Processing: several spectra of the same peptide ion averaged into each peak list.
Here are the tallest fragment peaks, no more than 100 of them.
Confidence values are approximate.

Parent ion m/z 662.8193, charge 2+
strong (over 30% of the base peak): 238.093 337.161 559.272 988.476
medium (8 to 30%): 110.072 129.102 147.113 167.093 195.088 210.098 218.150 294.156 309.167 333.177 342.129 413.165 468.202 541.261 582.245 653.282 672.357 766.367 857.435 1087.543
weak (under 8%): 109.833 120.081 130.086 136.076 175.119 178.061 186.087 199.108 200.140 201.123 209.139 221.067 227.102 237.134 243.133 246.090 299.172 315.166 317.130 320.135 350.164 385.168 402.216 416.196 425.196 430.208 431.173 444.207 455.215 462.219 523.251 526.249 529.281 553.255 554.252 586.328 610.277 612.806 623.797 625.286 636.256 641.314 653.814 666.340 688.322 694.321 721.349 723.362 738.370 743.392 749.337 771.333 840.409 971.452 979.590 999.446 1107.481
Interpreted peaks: 147.113 y1 | 218.150 y2 | 333.177 y3 | 462.219 y4 | 559.272 y5 | 672.357 y6 | 743.392 y7 | 857.435 y8 | 988.476 y9 | 1087.543 y10 | 612.806 y11²⁺ | 238.093 b2 | 337.161 b3 | 468.202 b4 | 582.245 b5 | 653.282 b6 | 766.367 b7 | 1107.481 b10 | 554.252 b10²⁺ | 129.102 y1-H2O | 130.086 y1-NH3 | 200.140 y2-H2O | 201.123 y2-NH3 | 315.166 y3-H2O | 444.207 y4-H2O | 541.261 y5-H2O | 840.409 y8-NH3 | 971.452 y9-NH3 | 636.256 b6-NH3 | 749.337 b7-NH3 | 210.098 a2 | 309.167 a3 | 625.286 a6 | 738.370 a7 | 653.814 precursor-H2O²⁺ | 186.087 internal-NA | 199.108 internal-PE-CO | 209.139 internal-HV-CO | 227.102 internal-PE | 237.134 internal-HV | 246.090 internal-MN | 299.172 internal-NAL | 317.130 internal-MNA | 342.129 internal-PED | 413.165 internal-PEDA | 416.196 internal-VMNA | 430.208 internal-MNAL | 455.215 internal-LPED | 110.072 immonium H
Proposed sequence: (+43.01)-GHVMNALPEDAK
Estimated probability: 0.99
Not ruled out: none in contention
Chemical formula: C55H89N17O19S; Calculated mass: 1323.6241 Da; Explained intensity: 88%; Protein match: Mannitol-1-phosphate 5-dehydrogenase (mtlD, P09424)

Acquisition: Source organism: Escherichia coli. Fragmentation was carried out by HCD.